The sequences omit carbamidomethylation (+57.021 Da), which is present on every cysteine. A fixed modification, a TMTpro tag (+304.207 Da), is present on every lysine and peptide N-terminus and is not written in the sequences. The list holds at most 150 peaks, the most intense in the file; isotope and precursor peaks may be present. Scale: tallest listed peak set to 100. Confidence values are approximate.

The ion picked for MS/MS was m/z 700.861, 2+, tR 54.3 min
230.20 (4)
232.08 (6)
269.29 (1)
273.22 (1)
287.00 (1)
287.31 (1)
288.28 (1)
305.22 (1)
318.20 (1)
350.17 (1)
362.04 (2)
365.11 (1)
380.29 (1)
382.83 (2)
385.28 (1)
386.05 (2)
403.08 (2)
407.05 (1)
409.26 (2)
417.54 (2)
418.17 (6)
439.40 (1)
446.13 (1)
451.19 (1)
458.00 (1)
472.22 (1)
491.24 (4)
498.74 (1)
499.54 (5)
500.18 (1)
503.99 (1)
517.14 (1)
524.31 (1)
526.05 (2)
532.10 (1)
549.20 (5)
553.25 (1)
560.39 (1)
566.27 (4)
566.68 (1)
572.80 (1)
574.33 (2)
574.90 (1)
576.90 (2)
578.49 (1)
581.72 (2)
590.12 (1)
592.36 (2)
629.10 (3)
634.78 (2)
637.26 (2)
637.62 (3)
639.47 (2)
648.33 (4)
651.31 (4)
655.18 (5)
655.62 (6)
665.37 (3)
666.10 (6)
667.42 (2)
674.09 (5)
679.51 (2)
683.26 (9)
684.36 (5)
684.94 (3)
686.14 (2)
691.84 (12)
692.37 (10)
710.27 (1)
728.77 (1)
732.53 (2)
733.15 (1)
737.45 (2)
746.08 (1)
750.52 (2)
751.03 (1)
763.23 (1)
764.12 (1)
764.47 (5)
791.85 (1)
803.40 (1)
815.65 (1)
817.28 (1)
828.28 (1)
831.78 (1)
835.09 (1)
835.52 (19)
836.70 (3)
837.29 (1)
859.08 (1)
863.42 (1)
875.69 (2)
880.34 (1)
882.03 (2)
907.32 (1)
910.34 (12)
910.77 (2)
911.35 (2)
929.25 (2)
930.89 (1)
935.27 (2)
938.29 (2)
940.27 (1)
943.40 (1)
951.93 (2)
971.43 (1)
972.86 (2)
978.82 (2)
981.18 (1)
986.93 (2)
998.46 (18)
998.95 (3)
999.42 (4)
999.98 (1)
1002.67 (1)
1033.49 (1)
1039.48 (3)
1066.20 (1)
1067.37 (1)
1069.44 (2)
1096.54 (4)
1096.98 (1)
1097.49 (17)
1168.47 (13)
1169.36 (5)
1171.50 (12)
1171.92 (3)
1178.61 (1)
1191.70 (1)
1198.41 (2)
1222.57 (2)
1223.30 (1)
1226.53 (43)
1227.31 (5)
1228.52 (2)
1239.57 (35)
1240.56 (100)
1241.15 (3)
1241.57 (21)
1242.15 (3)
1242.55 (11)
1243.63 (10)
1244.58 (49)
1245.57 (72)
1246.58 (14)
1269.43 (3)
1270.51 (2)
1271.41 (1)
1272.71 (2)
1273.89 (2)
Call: GECLAYVER
Confidence in the match: 0.99
Monoisotopic mass: 1399.7090 Da
Matched intensity: 21%
Bonds covered: 8 of 8
Species: Streptomyces formicae
Explained peaks: 1226.53 = b8+ | 835.52 = b5+ | 998.46 = b6+ | 1097.49 = b7+ | 691.84 = precursor-H2O++ | 910.34 = y7+ | 764.47 = b4+ | 549.20 = y4-NH3+ | 651.31 = b3+ | 491.24 = b2+ | 566.27 = y4+ | 1039.48 = y8+ | 836.70 = b5+ M+1 | 637.26 = y5+

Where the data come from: Sample organism: Streptomyces formicae. The sample: material: whole-cell biomass; medium: SFM agar; time: 5 days growth. Cleaved with trypsin. MS instrument: Orbitrap Eclipse | fragmentation: CID. Expect fragment mass errors of up to 0.5 m/z.